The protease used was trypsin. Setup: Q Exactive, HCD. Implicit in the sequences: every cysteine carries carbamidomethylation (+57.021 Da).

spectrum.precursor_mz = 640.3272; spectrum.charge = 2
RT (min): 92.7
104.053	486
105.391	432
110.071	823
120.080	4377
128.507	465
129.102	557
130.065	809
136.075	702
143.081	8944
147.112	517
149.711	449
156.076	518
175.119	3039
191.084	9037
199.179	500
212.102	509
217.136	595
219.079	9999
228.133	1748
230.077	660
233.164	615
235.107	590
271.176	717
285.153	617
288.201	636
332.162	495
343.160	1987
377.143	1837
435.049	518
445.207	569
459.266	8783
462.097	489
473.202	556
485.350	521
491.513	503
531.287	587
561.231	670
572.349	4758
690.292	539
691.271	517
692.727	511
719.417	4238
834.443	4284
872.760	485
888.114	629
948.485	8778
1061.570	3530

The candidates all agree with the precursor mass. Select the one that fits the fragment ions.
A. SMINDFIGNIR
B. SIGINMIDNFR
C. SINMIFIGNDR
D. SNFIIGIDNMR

Choice A (SMINDFIGNIR). Matched b and y ion counts: 12 for A, 1 for B, 2 for C and 1 for D.

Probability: 99%
Labelled peaks: 175.119 = y1, 288.201 = y2, 459.266 = y4, 572.349 = y5, 719.417 = y6, 834.443 = y7, 948.485 = y8, 1061.570 = y9, 531.287 = y9^2+, 219.079 = b2, 332.162 = b3, 561.231 = b5, 271.176 = y2-NH3, 690.292 = b6-H2O, 691.271 = b6-NH3, 191.084 = a2, 228.133 = int(IN), 230.077 = int(ND), 285.153 = int(IGN), 343.160 = int(IND), 377.143 = int(NDF), 104.053 = immonium M, 120.080 = immonium F